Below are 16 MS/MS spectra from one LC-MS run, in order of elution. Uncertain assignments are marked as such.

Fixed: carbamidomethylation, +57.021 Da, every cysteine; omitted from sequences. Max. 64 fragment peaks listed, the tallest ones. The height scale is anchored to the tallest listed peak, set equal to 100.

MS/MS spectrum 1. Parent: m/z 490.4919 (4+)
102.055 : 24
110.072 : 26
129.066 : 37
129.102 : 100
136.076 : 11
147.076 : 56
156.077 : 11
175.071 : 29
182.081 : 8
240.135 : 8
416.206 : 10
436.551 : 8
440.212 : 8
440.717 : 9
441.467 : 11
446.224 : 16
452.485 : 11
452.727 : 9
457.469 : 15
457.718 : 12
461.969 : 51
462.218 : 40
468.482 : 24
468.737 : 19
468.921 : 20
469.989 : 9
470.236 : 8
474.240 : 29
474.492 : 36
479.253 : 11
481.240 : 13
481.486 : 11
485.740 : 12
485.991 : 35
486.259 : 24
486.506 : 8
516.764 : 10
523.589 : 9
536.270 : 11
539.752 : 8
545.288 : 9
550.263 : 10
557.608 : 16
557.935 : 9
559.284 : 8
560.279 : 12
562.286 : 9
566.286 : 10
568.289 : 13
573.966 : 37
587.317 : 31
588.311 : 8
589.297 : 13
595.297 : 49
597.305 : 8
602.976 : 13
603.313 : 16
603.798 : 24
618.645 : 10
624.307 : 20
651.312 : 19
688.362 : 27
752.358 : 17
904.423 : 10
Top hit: SSSKRMNTGEKTTM[+15.9949]RDL with an M+1 precursor
Posterior probability: 99%
Ion assignments: {"550.26": "y4", "651.31": "y5", "752.36": "y6", "523.59": "y13+++", "566.29": "y14+++", "595.30": "y15+++", "624.31": "y16+++", "468.48": "y16++++", "175.07": "b2", "539.75": "b10++", "603.80": "b11++", "436.55": "b12+++", "470.24": "b13+++", "587.32": "y5-CH4SO", "688.36": "y6-CH4SO", "147.08": "a2", "474.24": "p-CH4SO++++", "485.74": "p-H2O++++", "102.06": "imm E", "468.74": "y16++++ 13C", "474.49": "p-CH4SO++++ 13C", "485.99": "p-H2O++++ 13C"}

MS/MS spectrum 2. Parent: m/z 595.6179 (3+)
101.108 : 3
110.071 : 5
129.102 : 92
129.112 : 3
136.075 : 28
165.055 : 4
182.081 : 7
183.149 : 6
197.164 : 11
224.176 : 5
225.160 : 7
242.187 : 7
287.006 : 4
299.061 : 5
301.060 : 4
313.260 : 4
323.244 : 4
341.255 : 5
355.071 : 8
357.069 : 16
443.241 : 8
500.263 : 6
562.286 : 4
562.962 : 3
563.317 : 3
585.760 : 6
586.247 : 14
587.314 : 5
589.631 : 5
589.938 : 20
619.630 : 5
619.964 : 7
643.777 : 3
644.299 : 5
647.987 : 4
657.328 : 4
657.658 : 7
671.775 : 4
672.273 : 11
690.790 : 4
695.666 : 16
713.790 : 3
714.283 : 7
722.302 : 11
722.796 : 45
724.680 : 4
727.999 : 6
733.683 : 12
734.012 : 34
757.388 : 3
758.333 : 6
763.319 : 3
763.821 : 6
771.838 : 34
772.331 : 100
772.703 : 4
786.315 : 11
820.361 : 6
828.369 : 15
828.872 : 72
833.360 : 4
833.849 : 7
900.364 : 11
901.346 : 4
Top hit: KLVTGDRN[+0.9840]NSSCRNY
Posterior probability: 85%
Next best: KLVTGDRNN[+0.9840]SSCRNY, probability 15%
Ion assignments (best match): {"182.08": "y1", "786.32": "y6", "900.36": "y7", "586.25": "y9++", "672.27": "y11++", "722.80": "y12++", "772.33": "y13++", "828.87": "y14++", "242.19": "b2", "341.26": "b3", "443.24": "b8++", "500.26": "b9++", "713.79": "y12-H2O++", "714.28": "y12-NH3++", "763.32": "y13-H2O++", "763.82": "y13-NH3++", "820.36": "y14-NH3++", "224.18": "b2-H2O", "225.16": "b2-NH3", "323.24": "b3-H2O", "101.11": "a1", "313.26": "a3", "589.94": "p-NH3+++", "129.11": "imm R", "136.08": "imm Y"}

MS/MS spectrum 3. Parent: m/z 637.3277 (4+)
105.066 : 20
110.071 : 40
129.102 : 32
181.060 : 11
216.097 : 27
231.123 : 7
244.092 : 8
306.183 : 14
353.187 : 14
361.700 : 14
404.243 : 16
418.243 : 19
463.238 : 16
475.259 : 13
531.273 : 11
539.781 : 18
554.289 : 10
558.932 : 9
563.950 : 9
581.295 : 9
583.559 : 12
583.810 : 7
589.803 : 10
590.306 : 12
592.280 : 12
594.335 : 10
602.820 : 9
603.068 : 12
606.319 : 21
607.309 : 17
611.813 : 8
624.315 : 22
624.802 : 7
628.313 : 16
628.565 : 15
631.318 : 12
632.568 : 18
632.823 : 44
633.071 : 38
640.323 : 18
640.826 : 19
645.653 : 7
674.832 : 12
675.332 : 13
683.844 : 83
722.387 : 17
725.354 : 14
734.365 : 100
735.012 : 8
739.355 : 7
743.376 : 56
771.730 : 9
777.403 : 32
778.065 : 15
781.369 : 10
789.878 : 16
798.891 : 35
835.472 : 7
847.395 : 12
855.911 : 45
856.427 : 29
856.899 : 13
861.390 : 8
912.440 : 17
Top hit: SQKHLQLNETSTANHIHSRKDT with an M+1 precursor
Posterior probability: 99%
Ion assignments: {"606.32": "y5", "743.38": "y6", "554.29": "y9++", "589.80": "y10++", "640.32": "y11++", "683.84": "y12++", "734.37": "y13++", "798.89": "y14++", "855.91": "y15++", "912.44": "y16++", "777.40": "y20+++", "216.10": "b2", "594.34": "b5", "722.39": "b6", "361.70": "b6++", "835.47": "b7", "418.24": "b7++", "475.26": "b8++", "539.78": "b9++", "590.31": "b10++", "563.95": "b15+++", "631.32": "y11-H2O++", "674.83": "y12-H2O++", "725.35": "y13-H2O++", "789.88": "y14-H2O++", "847.40": "y15-NH3++", "463.24": "b4-H2O", "353.19": "b6-NH3++", "531.27": "b9-NH3++", "581.30": "b10-H2O++", "675.33": "b12-H2O++", "632.57": "p-H2O++++", "632.82": "p-NH3++++", "244.09": "int. NE", "110.07": "imm H", "633.07": "p-NH3++++ 13C", "640.83": "y11++ 13C"}

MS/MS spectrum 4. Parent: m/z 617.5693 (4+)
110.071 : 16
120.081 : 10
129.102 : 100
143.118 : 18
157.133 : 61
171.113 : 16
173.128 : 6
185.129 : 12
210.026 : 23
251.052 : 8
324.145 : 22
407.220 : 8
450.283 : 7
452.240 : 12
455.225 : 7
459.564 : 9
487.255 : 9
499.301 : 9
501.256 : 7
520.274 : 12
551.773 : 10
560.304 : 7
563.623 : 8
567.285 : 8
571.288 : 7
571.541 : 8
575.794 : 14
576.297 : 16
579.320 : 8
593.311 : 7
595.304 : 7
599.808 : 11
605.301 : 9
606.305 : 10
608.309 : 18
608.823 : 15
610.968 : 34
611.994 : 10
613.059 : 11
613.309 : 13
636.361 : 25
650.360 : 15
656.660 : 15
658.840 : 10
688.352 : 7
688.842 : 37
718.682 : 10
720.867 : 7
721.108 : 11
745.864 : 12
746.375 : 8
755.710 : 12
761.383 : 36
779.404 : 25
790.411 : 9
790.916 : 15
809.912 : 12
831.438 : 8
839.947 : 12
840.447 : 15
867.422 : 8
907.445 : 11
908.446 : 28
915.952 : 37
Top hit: ALKWHPDKNPENKEEAERKF with an M+1 precursor
Posterior probability: 99%
Ion assignments: {"450.28": "y3", "579.32": "y4", "650.36": "y5", "779.40": "y6", "908.45": "y7", "575.79": "y9++", "688.84": "y11++", "459.56": "y11+++", "745.86": "y12++", "809.91": "y13++", "867.42": "y14++", "915.95": "y15++", "610.97": "y15+++", "656.66": "y16+++", "718.68": "y17+++", "761.38": "y18+++", "571.29": "y18++++", "185.13": "b2", "499.30": "b4", "636.36": "b5", "658.84": "b11++", "520.27": "b13+++", "606.31": "b15+++", "567.29": "y9-NH3++", "907.45": "y15-NH3++", "157.13": "a2", "613.06": "p-NH3++++", "324.15": "int. WH", "452.24": "int. KWH", "455.23": "int. PDKN", "110.07": "imm H", "120.08": "imm F", "571.54": "y18++++ 13C", "576.30": "y9++ 13C", "613.31": "p-NH3++++ 13C"}

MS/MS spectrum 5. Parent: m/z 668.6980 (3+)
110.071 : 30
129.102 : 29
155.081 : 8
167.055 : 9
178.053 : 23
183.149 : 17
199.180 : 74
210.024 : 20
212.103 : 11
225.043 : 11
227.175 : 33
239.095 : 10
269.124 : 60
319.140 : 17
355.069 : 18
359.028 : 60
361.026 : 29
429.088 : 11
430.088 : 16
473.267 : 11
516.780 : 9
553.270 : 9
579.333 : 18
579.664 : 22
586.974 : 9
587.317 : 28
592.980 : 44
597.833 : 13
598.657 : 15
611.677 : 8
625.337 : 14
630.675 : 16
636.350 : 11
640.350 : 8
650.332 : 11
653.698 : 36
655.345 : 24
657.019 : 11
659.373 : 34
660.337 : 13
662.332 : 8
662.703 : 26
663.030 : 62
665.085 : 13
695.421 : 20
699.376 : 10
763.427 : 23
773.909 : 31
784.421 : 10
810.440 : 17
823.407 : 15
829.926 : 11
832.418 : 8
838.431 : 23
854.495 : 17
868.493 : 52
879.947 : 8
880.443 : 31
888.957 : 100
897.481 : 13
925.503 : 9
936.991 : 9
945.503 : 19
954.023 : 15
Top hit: LLTEGSEEKRSAKTVNQL with an M+1 precursor
Posterior probability: 90%
Ion assignments: {"473.27": "y4", "773.91": "y14++", "838.43": "y15++", "888.96": "y16++", "945.50": "y17++", "227.18": "b2", "829.93": "y15-NH3++", "879.95": "y16-H2O++", "880.44": "y16-NH3++", "936.99": "y17-NH3++", "199.18": "a2"}

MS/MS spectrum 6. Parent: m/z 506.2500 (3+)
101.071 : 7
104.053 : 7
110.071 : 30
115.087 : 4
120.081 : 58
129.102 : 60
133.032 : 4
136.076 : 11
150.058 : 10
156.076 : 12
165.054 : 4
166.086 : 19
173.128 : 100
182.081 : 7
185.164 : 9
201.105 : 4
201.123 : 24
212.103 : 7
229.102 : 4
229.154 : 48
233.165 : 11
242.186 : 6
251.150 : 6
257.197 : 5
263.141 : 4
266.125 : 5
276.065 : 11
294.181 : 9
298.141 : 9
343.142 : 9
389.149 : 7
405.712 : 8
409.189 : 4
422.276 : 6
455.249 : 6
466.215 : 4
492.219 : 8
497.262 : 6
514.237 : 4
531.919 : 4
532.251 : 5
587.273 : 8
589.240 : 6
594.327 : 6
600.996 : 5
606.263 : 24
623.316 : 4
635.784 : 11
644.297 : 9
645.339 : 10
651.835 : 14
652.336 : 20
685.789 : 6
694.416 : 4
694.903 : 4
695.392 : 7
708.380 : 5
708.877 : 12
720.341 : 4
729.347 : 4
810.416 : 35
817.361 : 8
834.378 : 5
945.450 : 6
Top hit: YRGDNPNKPMNPL with an M+1 precursor
Posterior probability: 99%
Ion assignments: {"229.15": "y2", "492.22": "b4", "606.26": "b5", "817.36": "b7", "945.45": "b8", "587.27": "b10++", "644.30": "b11++", "589.24": "b5-NH3", "635.78": "b11-NH3++", "104.05": "imm M", "136.08": "imm Y"}

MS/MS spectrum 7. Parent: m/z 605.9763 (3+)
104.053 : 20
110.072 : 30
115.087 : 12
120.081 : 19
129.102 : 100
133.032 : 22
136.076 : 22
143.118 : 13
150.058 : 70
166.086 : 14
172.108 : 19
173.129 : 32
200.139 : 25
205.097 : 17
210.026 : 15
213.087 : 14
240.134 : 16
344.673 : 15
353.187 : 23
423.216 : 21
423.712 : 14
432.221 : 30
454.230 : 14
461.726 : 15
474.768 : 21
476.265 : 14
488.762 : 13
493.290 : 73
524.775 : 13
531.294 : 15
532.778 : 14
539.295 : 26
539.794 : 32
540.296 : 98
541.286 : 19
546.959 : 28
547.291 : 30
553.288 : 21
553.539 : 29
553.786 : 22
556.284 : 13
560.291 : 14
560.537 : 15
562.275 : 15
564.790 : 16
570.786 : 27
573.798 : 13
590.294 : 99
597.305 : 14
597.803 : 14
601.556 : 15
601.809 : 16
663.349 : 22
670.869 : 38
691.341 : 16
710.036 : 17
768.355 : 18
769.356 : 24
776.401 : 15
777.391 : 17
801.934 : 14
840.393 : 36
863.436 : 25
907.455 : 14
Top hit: KQVHPDTGISSKAM[+15.9949]GIM
Posterior probability: 90%
Ion assignments: {"150.06": "y1", "840.39": "y8", "493.29": "b4", "353.19": "b6++", "863.44": "b8", "432.22": "b8++", "488.76": "b9++", "777.39": "b15++", "776.40": "y8-CH4SO", "240.13": "b2-NH3", "120.08": "b2-H2O++", "476.27": "b4-NH3", "344.67": "b6-NH3++", "423.22": "b8-H2O++", "423.71": "b8-NH3++", "104.05": "imm M", "110.07": "imm H"}

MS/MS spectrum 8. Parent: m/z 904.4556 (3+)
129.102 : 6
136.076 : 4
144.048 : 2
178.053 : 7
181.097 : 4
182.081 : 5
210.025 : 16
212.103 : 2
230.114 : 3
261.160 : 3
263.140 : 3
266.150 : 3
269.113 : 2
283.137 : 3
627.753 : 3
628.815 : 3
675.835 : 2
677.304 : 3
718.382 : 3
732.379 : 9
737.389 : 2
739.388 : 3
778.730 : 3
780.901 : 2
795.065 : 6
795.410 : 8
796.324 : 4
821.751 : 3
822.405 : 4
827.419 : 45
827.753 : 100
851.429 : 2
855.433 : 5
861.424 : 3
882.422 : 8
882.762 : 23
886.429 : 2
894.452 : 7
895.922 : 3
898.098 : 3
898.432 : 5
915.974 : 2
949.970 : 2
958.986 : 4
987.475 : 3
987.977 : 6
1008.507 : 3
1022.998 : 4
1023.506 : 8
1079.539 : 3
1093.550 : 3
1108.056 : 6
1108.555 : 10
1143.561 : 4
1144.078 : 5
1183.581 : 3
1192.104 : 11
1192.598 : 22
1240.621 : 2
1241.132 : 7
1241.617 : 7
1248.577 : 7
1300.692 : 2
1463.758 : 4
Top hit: AGTPPAGLAADSHVKICQRAEGAERF with an M+2 precursor
Posterior probability: 90%
Ion assignments: {"894.45": "y15++", "987.48": "y17++", "1023.00": "y18++", "1079.54": "y19++", "1108.06": "y20++", "1143.56": "y21++", "1192.10": "y22++", "1240.62": "y23++", "827.42": "y23+++", "230.11": "b3", "1183.58": "y22-NH3++", "212.10": "b3-H2O", "718.38": "b9-H2O", "898.10": "p-NH3+++", "827.75": "y23+++ 13C", "898.43": "p-NH3+++ 13C", "987.98": "y17++ 13C", "1023.51": "y18++ 13C", "1108.56": "y20++ 13C", "1192.60": "y22++ 13C", "1241.13": "y23++ 13C"}

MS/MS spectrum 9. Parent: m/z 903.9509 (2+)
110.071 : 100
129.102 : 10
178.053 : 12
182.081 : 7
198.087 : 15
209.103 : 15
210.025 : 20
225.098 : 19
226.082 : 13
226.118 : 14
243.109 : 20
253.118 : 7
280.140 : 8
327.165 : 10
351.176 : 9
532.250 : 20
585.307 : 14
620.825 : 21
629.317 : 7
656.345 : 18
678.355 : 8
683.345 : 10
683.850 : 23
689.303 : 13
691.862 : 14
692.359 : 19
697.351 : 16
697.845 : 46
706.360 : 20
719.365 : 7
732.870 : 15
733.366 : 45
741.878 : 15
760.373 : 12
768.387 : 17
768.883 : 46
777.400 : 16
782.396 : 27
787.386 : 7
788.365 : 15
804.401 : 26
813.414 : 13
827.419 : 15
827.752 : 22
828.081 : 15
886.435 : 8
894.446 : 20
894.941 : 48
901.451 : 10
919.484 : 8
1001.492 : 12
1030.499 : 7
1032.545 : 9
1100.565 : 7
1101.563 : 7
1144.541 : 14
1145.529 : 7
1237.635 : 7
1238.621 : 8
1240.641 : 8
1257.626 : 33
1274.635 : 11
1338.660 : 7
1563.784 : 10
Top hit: QNPQTHVIENLHAAAY with an M+1 precursor
Posterior probability: 99%
Ion assignments: {"182.08": "y1", "253.12": "y2", "532.25": "y5", "1001.49": "y9", "1100.57": "y10", "1237.64": "y11", "1338.66": "y12", "1563.78": "y14", "782.40": "y14++", "243.11": "b2", "1274.64": "b11", "706.36": "b12++", "741.88": "b13++", "777.40": "b14++", "225.10": "b2-H2O", "226.08": "b2-NH3", "689.30": "b6-NH3", "787.39": "b7-H2O", "788.37": "b7-NH3", "901.45": "b8-NH3", "1030.50": "b9-NH3", "1144.54": "b10-NH3", "1257.63": "b11-NH3", "629.32": "b11-NH3++", "697.35": "b12-H2O++", "697.85": "b12-NH3++", "732.87": "b13-H2O++", "733.37": "b13-NH3++", "768.39": "b14-H2O++", "768.88": "b14-NH3++", "804.40": "b15-NH3++", "894.45": "p-H2O++", "894.94": "p-NH3++", "209.10": "int. HA", "226.12": "int. PQ", "280.14": "int. HAA", "327.17": "int. PQT", "351.18": "int. HAAA", "110.07": "imm H", "1101.56": "y10 13C"}

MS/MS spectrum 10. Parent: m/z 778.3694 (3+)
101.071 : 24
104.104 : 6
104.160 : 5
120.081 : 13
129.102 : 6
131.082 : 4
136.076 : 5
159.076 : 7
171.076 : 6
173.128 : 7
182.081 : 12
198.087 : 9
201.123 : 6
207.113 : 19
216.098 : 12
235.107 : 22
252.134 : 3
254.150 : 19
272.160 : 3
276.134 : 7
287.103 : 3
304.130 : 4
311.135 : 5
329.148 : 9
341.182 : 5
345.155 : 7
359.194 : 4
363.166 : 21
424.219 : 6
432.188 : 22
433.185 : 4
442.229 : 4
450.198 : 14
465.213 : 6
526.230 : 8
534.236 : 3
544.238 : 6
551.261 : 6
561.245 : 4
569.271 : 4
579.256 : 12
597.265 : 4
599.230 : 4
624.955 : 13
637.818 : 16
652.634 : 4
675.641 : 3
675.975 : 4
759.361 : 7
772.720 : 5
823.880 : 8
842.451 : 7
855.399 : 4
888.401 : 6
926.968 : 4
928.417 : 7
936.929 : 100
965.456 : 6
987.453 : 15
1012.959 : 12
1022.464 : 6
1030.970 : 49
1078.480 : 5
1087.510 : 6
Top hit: ASISTPEEQDFINNRYREY with an M+1 precursor
Posterior probability: 99%
Ion assignments: {"182.08": "y1", "637.82": "y9++", "759.36": "y11++", "823.88": "y12++", "888.40": "y13++", "936.93": "y14++", "987.45": "y15++", "1030.97": "y16++", "1087.51": "y17++", "159.08": "b2", "272.16": "b3", "359.19": "b4", "450.20": "y3-NH3", "928.42": "y14-NH3++", "1022.46": "y16-NH3++", "254.15": "b3-H2O", "341.18": "b4-H2O", "442.23": "b5-H2O", "131.08": "a2", "173.13": "int. SI-CO", "201.12": "int. SI", "599.23": "int. PEEQD", "101.07": "imm Q", "120.08": "imm F", "136.08": "imm Y"}

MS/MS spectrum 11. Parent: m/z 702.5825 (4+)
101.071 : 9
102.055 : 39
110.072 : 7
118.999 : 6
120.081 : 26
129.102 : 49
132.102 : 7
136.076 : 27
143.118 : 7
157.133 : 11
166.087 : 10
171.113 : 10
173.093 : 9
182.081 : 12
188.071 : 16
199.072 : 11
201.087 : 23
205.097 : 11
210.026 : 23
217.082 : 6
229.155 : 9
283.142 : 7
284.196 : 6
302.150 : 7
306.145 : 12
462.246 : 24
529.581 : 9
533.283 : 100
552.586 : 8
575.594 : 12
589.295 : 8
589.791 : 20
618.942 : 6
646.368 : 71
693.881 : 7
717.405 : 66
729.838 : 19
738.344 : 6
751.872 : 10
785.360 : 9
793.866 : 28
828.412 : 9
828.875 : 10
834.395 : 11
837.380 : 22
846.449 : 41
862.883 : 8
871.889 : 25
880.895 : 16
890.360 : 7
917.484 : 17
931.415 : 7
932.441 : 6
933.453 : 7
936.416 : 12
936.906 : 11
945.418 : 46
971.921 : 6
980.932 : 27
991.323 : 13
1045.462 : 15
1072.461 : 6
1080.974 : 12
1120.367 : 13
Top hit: VGNKCDESPSREVQSSEAEALARTW with an M+1 precursor
Posterior probability: 99%
Ion assignments: {"205.10": "y1", "306.15": "y2", "462.25": "y3", "533.28": "y4", "646.37": "y5", "717.41": "y6", "846.45": "y7", "917.48": "y8", "890.36": "b8", "729.84": "b13++", "793.87": "b14++", "529.58": "b14+++", "837.38": "b15++", "880.90": "b16++", "945.42": "b17++", "980.93": "b18++", "1045.46": "b19++", "1080.97": "b20++", "834.40": "b23+++", "828.88": "b15-NH3++", "871.89": "b16-H2O++", "936.42": "b17-H2O++", "936.91": "b17-NH3++", "1072.46": "b20-NH3++", "129.10": "a2", "173.09": "int. EA-CO", "199.07": "int. ES-H2O", "201.09": "int. EA", "217.08": "int. ES", "101.07": "imm Q", "102.06": "imm E"}

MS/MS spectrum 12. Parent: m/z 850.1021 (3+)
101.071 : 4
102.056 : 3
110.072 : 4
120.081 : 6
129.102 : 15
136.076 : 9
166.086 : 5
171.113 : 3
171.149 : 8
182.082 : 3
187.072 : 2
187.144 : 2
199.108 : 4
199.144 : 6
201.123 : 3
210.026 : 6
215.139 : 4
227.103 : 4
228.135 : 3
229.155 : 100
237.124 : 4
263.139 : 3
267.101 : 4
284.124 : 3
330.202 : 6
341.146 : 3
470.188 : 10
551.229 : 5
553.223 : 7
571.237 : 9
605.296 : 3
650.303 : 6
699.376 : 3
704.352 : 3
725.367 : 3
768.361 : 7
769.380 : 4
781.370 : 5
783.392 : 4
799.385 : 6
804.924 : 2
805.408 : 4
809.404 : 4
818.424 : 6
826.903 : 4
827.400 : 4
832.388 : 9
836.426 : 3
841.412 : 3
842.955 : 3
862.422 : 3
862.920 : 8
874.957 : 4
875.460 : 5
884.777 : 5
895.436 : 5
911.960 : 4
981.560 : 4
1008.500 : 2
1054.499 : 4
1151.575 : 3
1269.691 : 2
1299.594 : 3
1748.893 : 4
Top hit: ITKM[+15.9949]DYPKQTQVSVLPEGGETPL with an M+1 precursor
Posterior probability: 55%
Next best: ITKM[+15.9949]DYPKQTQ[+0.9840]VSVLPEGGETPL, probability 15%; ITKM[+15.9949]DYPKQ[+0.9840]TQVSVLPEGGETPL, probability 15%
Ion assignments (best match): {"229.16": "y2", "330.20": "y3", "799.39": "y8", "215.14": "b2", "605.30": "b5", "768.36": "b6", "725.37": "b12++", "818.42": "b14++", "874.96": "b15++", "781.37": "y8-H2O", "237.12": "b4-NH3++", "1151.58": "b21-NH3++", "187.14": "a2", "171.11": "int. TP-CO", "187.07": "int. EG", "199.11": "int. TP", "227.10": "int. PE", "228.14": "int. QV", "284.12": "int. PEG", "341.15": "int. PEGG", "470.19": "int. PEGGE", "571.24": "int. PEGGET", "101.07": "imm Q", "102.06": "imm E", "136.08": "imm Y", "875.46": "b15++ 13C"}

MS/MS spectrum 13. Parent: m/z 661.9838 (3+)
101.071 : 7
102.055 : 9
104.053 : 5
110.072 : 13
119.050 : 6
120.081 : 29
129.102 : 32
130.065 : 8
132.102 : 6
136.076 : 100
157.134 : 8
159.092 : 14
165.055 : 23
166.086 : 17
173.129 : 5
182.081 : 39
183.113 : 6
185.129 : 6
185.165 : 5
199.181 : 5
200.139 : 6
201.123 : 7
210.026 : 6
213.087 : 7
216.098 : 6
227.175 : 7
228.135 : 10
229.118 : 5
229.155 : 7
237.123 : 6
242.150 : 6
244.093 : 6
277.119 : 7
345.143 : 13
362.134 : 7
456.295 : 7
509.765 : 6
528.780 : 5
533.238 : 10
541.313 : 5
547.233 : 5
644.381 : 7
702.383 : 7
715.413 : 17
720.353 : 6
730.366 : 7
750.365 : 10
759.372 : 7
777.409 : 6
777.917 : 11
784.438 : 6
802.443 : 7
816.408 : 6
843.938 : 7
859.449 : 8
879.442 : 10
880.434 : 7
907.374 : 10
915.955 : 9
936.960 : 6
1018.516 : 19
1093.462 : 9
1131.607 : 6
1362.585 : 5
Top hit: SRIVTSASTDLQDYTYY with an M+1 precursor
Posterior probability: 99%
Ion assignments: {"182.08": "y1", "345.14": "y2", "456.30": "b4", "644.38": "b6", "715.41": "b7", "802.44": "b8", "1018.52": "b10", "509.77": "b10++", "1131.61": "b11", "784.44": "b8-H2O", "101.07": "imm Q", "136.08": "imm Y"}

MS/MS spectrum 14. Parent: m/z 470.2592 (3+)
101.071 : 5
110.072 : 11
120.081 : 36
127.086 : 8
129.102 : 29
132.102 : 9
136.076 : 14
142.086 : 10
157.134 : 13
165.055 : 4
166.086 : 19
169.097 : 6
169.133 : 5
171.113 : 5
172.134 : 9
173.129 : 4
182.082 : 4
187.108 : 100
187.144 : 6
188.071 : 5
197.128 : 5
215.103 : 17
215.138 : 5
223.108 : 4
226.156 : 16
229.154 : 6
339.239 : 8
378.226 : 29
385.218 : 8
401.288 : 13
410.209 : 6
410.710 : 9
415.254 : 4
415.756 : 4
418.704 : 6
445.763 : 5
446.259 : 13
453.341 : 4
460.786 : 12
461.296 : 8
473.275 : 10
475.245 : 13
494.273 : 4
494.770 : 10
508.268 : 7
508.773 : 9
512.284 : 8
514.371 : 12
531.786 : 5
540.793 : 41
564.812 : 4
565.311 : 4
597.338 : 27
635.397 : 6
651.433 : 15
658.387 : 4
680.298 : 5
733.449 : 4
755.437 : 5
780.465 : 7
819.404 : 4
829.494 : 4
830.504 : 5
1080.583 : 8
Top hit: DVIGDQEHLRLL with an M+1 precursor
Posterior probability: 99%
Ion assignments: {"132.10": "y1", "401.29": "y3", "514.37": "y4", "651.43": "y5", "780.47": "y6", "512.28": "y8++", "1080.58": "y9", "540.79": "y9++", "597.34": "y10++", "215.10": "b2", "445.76": "y7-H2O++", "446.26": "y7-NH3++", "531.79": "y9-H2O++", "187.11": "a2", "171.11": "int. IG", "101.07": "imm Q", "110.07": "imm H"}

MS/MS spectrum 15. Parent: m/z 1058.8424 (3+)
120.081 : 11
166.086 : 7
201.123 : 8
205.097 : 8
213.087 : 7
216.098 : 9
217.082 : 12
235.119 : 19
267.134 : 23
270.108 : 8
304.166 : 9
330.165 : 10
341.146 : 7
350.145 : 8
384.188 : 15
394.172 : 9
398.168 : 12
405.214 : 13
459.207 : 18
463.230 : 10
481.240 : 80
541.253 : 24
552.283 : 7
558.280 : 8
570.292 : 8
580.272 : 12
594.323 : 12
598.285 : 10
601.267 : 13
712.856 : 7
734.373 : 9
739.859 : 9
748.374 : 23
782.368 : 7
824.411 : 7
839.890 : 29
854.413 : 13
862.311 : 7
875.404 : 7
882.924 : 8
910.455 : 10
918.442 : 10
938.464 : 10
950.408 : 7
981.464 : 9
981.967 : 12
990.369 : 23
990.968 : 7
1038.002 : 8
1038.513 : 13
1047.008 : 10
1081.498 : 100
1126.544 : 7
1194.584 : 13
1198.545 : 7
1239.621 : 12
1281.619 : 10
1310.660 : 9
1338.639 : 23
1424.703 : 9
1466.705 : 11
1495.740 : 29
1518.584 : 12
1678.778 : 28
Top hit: TDLEVSHKSEIANAPDGAGSLPCTELPHDL with an M+1 precursor
Posterior probability: 99%
Ion assignments: {"384.19": "y3", "481.24": "y4", "594.32": "y5", "824.41": "y7", "1081.50": "y9", "541.25": "y9++", "1194.58": "y10", "1281.62": "y11", "1338.64": "y12", "1466.71": "y14", "1678.78": "y16", "839.89": "y16++", "875.40": "y17++", "217.08": "b2", "330.17": "b3", "459.21": "b4", "558.28": "b5", "782.37": "b7", "910.46": "b8", "1126.54": "b10", "1239.62": "b11", "1310.66": "b12", "1424.70": "b13", "712.86": "b13++", "1495.74": "b14", "748.37": "b14++", "854.41": "b16++", "882.92": "b17++", "918.44": "b18++", "1047.01": "b21++", "463.23": "y4-H2O", "739.86": "b14-NH3++", "981.46": "b20-H2O++", "981.97": "b20-NH3++", "1038.00": "b21-H2O++", "201.12": "int. SL", "213.09": "int. PD", "216.10": "int. AGS", "235.12": "int. PH", "270.11": "int. PDG", "341.15": "int. APDG", "350.15": "int. PHD", "398.17": "int. NAPD", "601.27": "int. PCTEL", "1038.51": "b21-H2O++ 13C"}

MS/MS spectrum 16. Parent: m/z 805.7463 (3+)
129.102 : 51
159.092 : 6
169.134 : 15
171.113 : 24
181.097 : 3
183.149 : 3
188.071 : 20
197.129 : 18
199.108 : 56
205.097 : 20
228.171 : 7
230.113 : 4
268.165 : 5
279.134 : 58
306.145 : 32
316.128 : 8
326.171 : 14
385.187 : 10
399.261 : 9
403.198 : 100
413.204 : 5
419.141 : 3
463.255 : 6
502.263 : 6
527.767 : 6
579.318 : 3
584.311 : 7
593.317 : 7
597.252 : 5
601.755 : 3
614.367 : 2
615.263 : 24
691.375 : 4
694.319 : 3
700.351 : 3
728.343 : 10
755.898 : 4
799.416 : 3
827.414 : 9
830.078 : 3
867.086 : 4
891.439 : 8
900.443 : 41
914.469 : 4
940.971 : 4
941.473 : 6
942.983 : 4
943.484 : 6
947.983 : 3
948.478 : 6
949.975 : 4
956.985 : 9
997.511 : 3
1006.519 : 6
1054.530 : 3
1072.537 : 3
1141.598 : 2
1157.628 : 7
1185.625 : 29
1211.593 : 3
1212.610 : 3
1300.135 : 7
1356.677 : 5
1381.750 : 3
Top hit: RTKVENGEGTIPVESSDIVPTW with an M+1 precursor
Posterior probability: 99%
Ion assignments: {"205.10": "y1", "306.15": "y2", "403.20": "y3", "502.26": "y4", "614.37": "b5", "914.47": "b8", "1072.54": "b10", "1185.63": "b11", "593.32": "b11++", "1381.75": "b13", "691.38": "b13++", "755.90": "b14++", "799.42": "b15++", "900.44": "b17++", "956.99": "b18++", "1006.52": "b19++", "385.19": "y3-H2O", "1211.59": "y11-H2O", "1054.53": "b10-H2O", "527.77": "b10-H2O++", "584.31": "b11-H2O++", "891.44": "b17-H2O++", "947.98": "b18-H2O++", "948.48": "b18-NH3++", "997.51": "b19-H2O++", "1157.63": "a11", "169.13": "int. PV-CO", "171.11": "int. PT-CO", "181.10": "int. PT-H2O", "197.13": "int. PV", "199.11": "int. PT", "228.17": "int. KV", "326.17": "int. PVE", "413.20": "int. PVES", "419.14": "int. ESSD", "615.26": "int. PVESSD", "159.09": "imm W"}

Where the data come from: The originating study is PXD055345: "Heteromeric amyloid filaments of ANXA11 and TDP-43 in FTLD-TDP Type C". The analysed material came from Homo sapiens. The sample: material: prefrontal cortex, sarkosyl-insoluble filament extract; clinical group: FTLD-TDP type C; extract: sarkosyl-insoluble, chymotrypsin digest; fraction: 3. For digestion, chymotrypsin was used. These are HCD spectra acquired on Q Exactive Plus.